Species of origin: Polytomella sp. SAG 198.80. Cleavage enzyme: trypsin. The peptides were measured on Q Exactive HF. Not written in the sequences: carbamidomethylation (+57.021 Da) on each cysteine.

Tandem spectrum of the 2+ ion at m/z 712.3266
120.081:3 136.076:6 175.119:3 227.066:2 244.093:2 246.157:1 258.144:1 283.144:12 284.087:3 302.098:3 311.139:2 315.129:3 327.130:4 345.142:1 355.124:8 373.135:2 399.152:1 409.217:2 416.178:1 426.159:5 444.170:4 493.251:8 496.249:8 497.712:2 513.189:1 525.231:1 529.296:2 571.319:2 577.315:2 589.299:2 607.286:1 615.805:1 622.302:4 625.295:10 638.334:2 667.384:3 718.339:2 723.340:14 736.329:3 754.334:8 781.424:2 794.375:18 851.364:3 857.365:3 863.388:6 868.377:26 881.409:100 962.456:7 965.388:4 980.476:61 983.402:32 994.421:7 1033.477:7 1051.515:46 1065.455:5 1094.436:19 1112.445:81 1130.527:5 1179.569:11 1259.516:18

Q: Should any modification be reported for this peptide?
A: No, none to report.

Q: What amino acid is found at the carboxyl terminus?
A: R, arginine.

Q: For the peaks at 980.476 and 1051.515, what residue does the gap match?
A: Measured gap 71.039 versus residue mass 71.037: a match to alanine (A).

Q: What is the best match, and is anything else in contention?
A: EDGAAVSATEGFNR
Certainty: very strong, 99%
Not ruled out: -

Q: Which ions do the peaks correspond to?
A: 175.119 -> y1 | 493.251 -> y4 | 723.340 -> y6 | 794.375 -> y7 | 881.409 -> y8 | 980.476 -> y9 | 1051.515 -> y10 | 1179.569 -> y12 | 302.098 -> b3 | 373.135 -> b4 | 444.170 -> b5 | 227.066 -> b2-18 | 284.087 -> b3-18 | 355.124 -> b4-18 | 426.159 -> b5-18 | 525.231 -> b6-18 | 345.142 -> a4 | 416.178 -> a5 | 244.093 -> int(DGA) | 258.144 -> int(AVS) | 315.129 -> int(DGAA) | 120.081 -> immonium F

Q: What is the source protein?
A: Glucose-6-phosphate isomerase (PPAR00522_LOCUS15569, A0A7S0V6I9, Polytomella parva), residues 596 to 609.